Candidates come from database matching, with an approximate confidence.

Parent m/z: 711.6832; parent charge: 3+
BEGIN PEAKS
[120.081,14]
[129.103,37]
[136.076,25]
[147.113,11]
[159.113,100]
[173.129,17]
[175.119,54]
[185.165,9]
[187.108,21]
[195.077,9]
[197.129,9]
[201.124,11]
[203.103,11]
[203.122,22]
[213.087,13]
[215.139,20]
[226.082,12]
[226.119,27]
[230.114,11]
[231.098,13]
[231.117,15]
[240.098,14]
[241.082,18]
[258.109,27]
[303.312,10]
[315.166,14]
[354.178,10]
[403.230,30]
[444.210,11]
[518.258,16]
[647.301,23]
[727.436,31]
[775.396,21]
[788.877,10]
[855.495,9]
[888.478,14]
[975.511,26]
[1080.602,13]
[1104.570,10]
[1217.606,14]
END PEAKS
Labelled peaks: 159.113 -> a2, 173.129 -> int(SL-CO), 175.119 -> y1, 187.108 -> b2, 197.129 -> int(LT-H2O), 201.124 -> int(SL), 203.103 -> int(TE-CO), 213.087 -> int(TE-H2O), 215.139 -> int(LT), 230.114 -> int(QE-CO), 231.098 -> int(TE), 240.098 -> int(QE-H2O), 258.109 -> int(QE), 315.166 -> b3, 403.230 -> y3, 444.210 -> b4, 518.258 -> y4, 647.301 -> y5, 775.396 -> y6, 788.877 -> y13++, 888.478 -> y7, 975.511 -> y8, 1217.606 -> y10
Best candidate: SVQELTEENQSLKEDLDR [0.99]
PTMs: none | Molecular formula: C87H145N25O37 | Calculated mass: 2132.0233 Da | Bond coverage: 12 of 17 | Protein: IQ domain-containing protein E (Iqce, Q6PCQ0) | Order not shown by the fragments: S1-V2, T6-E8, N9-Q10, L16-D17

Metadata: The origin of the sample is Mus musculus. The sample: strain: C57BL/6J; material: isolated lung alveolar type 2 cells; genotype: wild type (WT/CreERT). For digestion, trypsin was used. Peptides were fragmented with HCD and the spectra were recorded on Q Exactive HF.